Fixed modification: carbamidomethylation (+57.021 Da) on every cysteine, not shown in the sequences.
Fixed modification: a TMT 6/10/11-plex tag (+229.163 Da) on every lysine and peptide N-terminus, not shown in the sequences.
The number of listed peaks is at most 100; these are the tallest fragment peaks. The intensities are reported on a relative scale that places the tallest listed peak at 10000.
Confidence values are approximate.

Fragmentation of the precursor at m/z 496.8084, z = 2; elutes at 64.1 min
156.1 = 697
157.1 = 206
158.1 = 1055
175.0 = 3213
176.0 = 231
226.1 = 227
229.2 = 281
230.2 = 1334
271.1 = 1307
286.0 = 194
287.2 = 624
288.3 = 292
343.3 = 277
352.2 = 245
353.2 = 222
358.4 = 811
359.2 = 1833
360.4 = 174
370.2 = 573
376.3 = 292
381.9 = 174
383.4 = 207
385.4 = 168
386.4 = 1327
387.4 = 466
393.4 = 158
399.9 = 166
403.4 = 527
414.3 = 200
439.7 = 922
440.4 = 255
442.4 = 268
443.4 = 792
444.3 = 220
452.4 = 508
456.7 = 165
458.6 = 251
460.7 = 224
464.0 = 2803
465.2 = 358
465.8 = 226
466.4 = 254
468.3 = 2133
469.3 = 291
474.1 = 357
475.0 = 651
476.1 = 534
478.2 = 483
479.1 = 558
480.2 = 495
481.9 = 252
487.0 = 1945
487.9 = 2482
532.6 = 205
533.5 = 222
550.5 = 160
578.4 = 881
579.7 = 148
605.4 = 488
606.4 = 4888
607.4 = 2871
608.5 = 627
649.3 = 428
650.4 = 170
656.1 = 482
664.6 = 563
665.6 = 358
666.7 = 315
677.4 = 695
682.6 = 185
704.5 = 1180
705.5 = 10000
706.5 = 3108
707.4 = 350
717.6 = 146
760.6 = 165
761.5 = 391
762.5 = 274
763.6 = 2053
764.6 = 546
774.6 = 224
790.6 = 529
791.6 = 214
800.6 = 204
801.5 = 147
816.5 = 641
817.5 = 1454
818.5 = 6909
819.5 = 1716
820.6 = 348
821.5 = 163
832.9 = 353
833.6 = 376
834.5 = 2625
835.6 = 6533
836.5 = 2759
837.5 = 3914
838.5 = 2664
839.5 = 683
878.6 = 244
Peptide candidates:
- GVGYVLR (0.80)
- GVGYVIR (0.20)
I/L variants: identical fragment masses.
Annotation (best match):
b5: 705.5
b6: 818.5
b4: 606.4
y1: 175.0
y6: 706.5
y5: 607.4
prec-H2O^2+: 487.9
b6 isotope: 819.5
b2: 386.4
y2-NH3: 271.1
y1-NH3: 158.1
a4: 578.4
a2: 358.4
b3: 443.4
y5 isotope: 608.5
b1: 287.2
y3-NH3: 370.2
y6 isotope: 707.4
y2: 288.3
b3 isotope: 444.3
b6-H2O: 800.6

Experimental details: The specimen is from Synechococcus elongatus PCC 7942 = FACHB-805. The study asks how the circadian clock controls glycogen metabolism in the cyanobacterium Synechococcus elongatus PCC 7942, focusing on rhythmic condensation of glycogen synthase GlgA. Cells collected at dawn and dusk were separated into insoluble pellet and soluble supernatant fractions, and their proteomes were compared by TMT-labelled quantitative proteomics. Sample conditions: strain: PCC 7942; time: dusk; extract: insoluble pellet fraction. Protease used: trypsin. Instrument: Orbitrap Fusion Lumos, CID. Fragment m/z values are accurate only to about 0.5.